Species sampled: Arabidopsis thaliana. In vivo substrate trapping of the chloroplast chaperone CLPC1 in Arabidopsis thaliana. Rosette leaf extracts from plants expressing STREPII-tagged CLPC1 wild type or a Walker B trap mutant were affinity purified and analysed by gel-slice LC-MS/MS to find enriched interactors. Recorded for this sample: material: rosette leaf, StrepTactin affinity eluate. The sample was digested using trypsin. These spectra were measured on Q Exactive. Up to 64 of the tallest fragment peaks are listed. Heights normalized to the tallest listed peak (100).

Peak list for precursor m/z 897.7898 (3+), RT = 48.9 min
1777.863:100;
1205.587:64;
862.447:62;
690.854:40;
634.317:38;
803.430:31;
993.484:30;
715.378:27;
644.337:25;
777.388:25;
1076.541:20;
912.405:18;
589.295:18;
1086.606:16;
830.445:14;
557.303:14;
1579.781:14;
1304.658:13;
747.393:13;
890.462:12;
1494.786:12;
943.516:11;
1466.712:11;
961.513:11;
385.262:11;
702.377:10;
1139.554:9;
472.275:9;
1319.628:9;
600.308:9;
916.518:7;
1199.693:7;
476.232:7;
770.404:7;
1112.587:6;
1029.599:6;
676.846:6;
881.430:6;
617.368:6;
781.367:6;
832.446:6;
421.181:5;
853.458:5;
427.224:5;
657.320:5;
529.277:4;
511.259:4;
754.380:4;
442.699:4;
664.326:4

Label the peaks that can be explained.
1205.587: y11
862.447: y8
715.378: y7
644.337: y6
1076.541: y10
557.303: y5
1579.781: y15
1304.658: y12
943.516: y9-H2O
961.513: y9
385.262: y3
600.308: b6
770.404: b8
1112.587: b11
781.367: y15-H2O²⁺
853.458: b9-H2O
657.320: b7
511.259: b5-H2O

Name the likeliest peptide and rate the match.
TLQDAAGLTQLSSTVEDVFASGDLPR, secure

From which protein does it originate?
Conserved oligomeric Golgi complex subunit 7 (COG7, Q9FGN0), residues 123 to 148; it is shared, with other genes numbering 1.

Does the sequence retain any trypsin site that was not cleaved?
There are none.

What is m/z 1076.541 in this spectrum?
The peak at m/z 1076.541 is y10: the last 10 residues (DVFASGDLPR), charge 1+.

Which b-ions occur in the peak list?
b6, b7, b8 and b11.